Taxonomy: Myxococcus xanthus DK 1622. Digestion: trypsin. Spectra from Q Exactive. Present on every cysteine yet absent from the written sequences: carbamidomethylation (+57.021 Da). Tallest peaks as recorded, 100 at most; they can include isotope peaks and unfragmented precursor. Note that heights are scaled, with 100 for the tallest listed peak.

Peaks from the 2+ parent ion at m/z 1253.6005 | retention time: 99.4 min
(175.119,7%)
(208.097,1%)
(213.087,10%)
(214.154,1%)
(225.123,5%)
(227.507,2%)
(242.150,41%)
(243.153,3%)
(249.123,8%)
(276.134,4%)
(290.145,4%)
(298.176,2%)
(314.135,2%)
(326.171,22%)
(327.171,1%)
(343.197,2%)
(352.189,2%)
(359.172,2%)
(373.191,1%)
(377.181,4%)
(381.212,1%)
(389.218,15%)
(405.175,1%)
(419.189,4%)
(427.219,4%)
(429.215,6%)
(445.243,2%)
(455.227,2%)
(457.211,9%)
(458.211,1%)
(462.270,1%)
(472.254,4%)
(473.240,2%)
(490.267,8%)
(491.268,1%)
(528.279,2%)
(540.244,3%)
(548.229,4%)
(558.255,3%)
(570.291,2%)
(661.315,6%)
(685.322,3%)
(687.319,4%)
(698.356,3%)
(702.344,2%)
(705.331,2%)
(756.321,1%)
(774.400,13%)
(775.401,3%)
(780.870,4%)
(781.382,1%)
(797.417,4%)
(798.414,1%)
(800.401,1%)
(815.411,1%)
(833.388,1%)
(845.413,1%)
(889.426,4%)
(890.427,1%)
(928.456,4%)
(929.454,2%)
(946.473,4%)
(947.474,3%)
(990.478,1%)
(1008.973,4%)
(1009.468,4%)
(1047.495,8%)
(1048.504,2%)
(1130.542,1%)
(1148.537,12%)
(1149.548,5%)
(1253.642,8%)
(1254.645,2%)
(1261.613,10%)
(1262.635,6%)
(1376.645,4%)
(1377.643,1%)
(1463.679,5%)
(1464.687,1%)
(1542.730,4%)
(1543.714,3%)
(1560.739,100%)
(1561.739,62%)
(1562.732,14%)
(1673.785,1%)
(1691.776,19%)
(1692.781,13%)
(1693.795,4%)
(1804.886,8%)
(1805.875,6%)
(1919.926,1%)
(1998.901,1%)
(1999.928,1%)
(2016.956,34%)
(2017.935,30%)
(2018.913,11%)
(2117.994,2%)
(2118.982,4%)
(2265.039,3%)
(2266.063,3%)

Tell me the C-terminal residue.
Arginine (R).

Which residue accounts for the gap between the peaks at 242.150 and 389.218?
Delta = 147.068; match: phenylalanine (F) (residue mass 147.068).

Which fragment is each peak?
175.119	y1
290.145	y2
419.189	y3
548.229	y4
661.315	y5
774.400	y6
889.426	y7
990.478	y8
1047.495	y9
1148.537	y10
1261.613	y11
1376.645	y12
1463.679	y13
1560.739	y14
780.870	y14^2+
1691.776	y15
1804.886	y16
1919.926	y17
2016.956	y18
1008.973	y18^2+
2117.994	y19
2265.039	y20
242.150	b2
389.218	b3
490.267	b4
702.344	b6
946.473	b8
1130.542	b10
1542.730	y14-18
1543.714	y14-17
1673.785	y15-18
1998.901	y18-18
225.123	b2-17
472.254	b4-18
473.240	b4-17
570.291	b5-17
685.322	b6-17
797.417	b7-18
928.456	b8-18
214.154	a2
462.270	a4
213.087	internal PD
249.123	internal FT
276.134	internal QF
314.135	internal TPD
326.171	internal PDL
359.172	internal QFT-18
377.181	internal QFT
427.219	internal TPDL
429.215	internal LMPS
457.211	internal PDLM
243.153	b2 isotope
327.171	internal PDL isotope
458.211	internal PDLM isotope
491.268	b4 isotope
775.401	y6 isotope
798.414	b7-18 isotope
890.427	y7 isotope
929.454	b8-18 isotope
947.474	b8 isotope
1009.468	y18^2+ isotope
1048.504	y9 isotope
1149.548	y10 isotope
1377.643	y12 isotope
1464.687	y13 isotope
1561.739	y14 isotope
1562.732	y14 2nd isotope
1692.781	y15 isotope
1693.795	y15 2nd isotope
1805.875	y16 isotope
2118.982	y19 isotope

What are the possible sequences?
IQFTPDLMPSDITGTDILEEDR (confident)

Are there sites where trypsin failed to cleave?
None present.

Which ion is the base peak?
That peak, m/z 1560.739, is y14: the last 14 residues (PSDITGTDILEEDR), charge 1+.

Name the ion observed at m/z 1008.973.
At m/z 1008.973 the ion is y18^2+, which denotes the last 18 residues (PDLMPSDITGTDILEEDR), charge 2+.

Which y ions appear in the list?
y1, y2, y3, y4, y5, y6, y7, y8, y9, y10, y11, y12, y13, y14, y15, y16, y17, y18, y19 and y20.